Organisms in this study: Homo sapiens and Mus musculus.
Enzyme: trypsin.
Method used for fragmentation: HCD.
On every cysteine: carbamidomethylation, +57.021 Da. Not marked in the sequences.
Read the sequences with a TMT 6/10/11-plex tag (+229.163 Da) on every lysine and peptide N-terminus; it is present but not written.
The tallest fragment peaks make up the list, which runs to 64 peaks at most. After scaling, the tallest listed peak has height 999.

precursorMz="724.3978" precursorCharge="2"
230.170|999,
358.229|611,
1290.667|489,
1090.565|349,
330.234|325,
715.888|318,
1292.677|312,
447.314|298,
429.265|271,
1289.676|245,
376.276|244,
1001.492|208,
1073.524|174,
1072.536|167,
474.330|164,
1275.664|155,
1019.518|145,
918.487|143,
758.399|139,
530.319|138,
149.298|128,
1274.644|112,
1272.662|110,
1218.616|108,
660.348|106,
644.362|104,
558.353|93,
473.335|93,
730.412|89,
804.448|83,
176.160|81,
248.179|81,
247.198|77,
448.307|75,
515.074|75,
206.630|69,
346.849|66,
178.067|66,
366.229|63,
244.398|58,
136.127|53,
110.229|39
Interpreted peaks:
mz,ion
376.28,y1
447.31,y2
804.45,y5
918.49,y6
1019.52,y7
1090.57,y8
358.23,b1
429.27,b2
530.32,b3
644.36,b4
758.40,b5
1001.49,b7
1072.54,b8
558.35,y3-H2O
1073.52,y8-NH3
330.23,a1
715.89,precursor-NH3++
230.17,cleaved tag
Call: QATNNNEAK
Posterior probability: 99%
Next best: -
Modified residues: only the fixed ones
Elemental formula: C54[13C]8H104N16[15N]2O21
Theoretical neutral mass: 1446.7833 Da
Mass error: -1.5 ppm
Share of listed intensity explained: 62%
Bonds covered: 7 of 8
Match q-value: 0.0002
Observed mass: 1446.781 Da
Residues whose order the peaks leave open: N6-E7